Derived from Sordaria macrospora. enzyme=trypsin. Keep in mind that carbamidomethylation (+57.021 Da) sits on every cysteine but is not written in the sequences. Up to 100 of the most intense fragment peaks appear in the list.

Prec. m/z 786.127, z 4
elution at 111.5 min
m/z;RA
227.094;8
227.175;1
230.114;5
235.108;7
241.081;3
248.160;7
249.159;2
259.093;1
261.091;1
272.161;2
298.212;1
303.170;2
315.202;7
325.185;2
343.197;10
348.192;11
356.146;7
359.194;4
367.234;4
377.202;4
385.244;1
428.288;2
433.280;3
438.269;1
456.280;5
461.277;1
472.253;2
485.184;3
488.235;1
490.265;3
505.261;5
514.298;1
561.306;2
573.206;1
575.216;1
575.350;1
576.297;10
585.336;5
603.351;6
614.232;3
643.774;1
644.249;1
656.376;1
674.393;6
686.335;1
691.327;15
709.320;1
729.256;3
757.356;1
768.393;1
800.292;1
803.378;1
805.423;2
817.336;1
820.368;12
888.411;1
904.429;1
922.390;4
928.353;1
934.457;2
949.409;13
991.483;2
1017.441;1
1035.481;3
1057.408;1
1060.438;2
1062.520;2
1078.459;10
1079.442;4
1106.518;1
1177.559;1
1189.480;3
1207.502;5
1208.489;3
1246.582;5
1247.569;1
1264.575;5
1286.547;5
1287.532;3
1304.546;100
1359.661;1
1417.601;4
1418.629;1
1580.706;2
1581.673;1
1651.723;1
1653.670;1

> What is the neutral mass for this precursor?
3140.479 Da [(m/z − 1.00728) × 4].

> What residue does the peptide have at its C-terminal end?
Lysine (K).

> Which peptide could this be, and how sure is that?
ASAILFAMEGADSLIAYLPEEEEDAQETK
Probability correct: 99%

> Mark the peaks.
227.175 (internal IL) | 230.114 (b3) | 235.108 (internal AY) | 241.081 (internal EE-H2O) | 248.160 (y2) | 259.093 (internal EE) | 261.091 (internal ME) | 272.161 (internal SAI) | 298.212 (internal AIL) | 315.202 (a4) | 325.185 (b4-H2O) | 343.197 (b4) | 348.192 (internal IAY) | 356.146 (internal PEE) | 359.194 (y3-H2O) | 377.202 (y3) | 385.244 (internal SAIL) | 428.288 (a5) | 438.269 (b5-H2O) | 456.280 (b5) | 461.277 (internal LIAY) | 485.184 (internal PEEE) | 488.235 (y4-NH3) | 505.261 (y4) | 575.350 (a6) | 576.297 (y5) | 585.336 (b6-H2O) | 603.351 (b6) | 614.232 (internal PEEEE) | 643.774 (y11-H2O++) | 656.376 (b7-H2O) | 674.393 (b7) | 691.327 (y6) | 709.320 (y12++) | 729.256 (internal PEEEED) | 805.423 (b8) | 820.368 (y7) | 934.457 (b9) | 949.409 (y8) | 991.483 (b10) | 1060.438 (y9-H2O) | 1062.520 (b11) | 1078.459 (y9) | 1177.559 (b12) | 1189.480 (y10-H2O) | 1207.502 (y10) | 1246.582 (b13-H2O) | 1264.575 (b13) | 1286.547 (y11-H2O) | 1287.532 (y11-NH3) | 1304.546 (y11) | 1359.661 (b14-H2O) | 1580.706 (y13) | 1651.723 (y14)

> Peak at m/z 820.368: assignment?
The ion y7 gives the peak at m/z 820.368; it corresponds to the last 7 residues (EDAQETK), charge 1+.

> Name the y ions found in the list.
y2, y3, y4, y5, y6, y7, y8, y9, y10, y11, y12, y13 and y14.

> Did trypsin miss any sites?
Count: 0.

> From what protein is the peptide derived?
Oxidoreductase (SMACR_08481, A0A8S8ZJW1), residues 70 to 98.